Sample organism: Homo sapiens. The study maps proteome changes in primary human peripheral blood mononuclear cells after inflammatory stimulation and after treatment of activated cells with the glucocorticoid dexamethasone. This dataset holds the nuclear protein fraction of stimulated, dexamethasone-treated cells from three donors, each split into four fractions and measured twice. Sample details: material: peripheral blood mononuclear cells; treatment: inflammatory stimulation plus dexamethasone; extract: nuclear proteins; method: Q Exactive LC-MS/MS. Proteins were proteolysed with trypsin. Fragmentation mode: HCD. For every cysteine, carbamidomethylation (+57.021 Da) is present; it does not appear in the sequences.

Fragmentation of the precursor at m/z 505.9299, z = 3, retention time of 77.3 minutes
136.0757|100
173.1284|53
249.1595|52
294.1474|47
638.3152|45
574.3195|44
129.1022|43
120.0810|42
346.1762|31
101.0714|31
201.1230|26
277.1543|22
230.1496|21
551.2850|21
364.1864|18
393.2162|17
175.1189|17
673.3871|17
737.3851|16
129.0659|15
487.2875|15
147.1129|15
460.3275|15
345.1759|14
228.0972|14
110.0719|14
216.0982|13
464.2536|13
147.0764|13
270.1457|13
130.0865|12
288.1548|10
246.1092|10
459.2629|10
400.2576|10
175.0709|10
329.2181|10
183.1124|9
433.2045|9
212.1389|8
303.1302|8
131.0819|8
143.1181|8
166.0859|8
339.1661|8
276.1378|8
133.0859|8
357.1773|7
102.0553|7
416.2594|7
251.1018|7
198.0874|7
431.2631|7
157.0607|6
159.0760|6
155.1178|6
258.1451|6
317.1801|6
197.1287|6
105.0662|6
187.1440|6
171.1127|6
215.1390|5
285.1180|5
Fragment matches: 147.1129 [y1], 294.1474 [y2], 393.2162 [y3], 464.2536 [y4], 551.2850 [y5], 638.3152 [y6], 737.3851 [y7], 277.1543 [b2], 364.1864 [b3], 129.1022 [y1-18], 130.0865 [y1-17], 230.1496 [y2-64], 276.1378 [y2-18], 329.2181 [y3-64], 400.2576 [y4-64], 487.2875 [y5-64], 574.3195 [y6-64], 673.3871 [y7-64], 346.1762 [b3-18], 459.2629 [b4-18], 249.1595 [a2], 228.0972 [internal SSA-18], 246.1092 [internal SSA], 258.1451 [internal SAV], 270.1457 [internal SIS-18], 285.1180 [internal SSQ-18], 288.1548 [internal SIS], 303.1302 [internal SSQ], 345.1759 [internal VSSA], 101.0714 [imm(Q)], 136.0757 [imm(Y)]
Putative peptide: LYSISSQVSSAVM(ox)K (confidence 99%)
PTMs: oxidation on M13; Formula: C65H110N16O23S; Intensity explained: 65%; Source protein: Pro-interleukin-16 (IL16, Q14005); Protein positions: 987-1000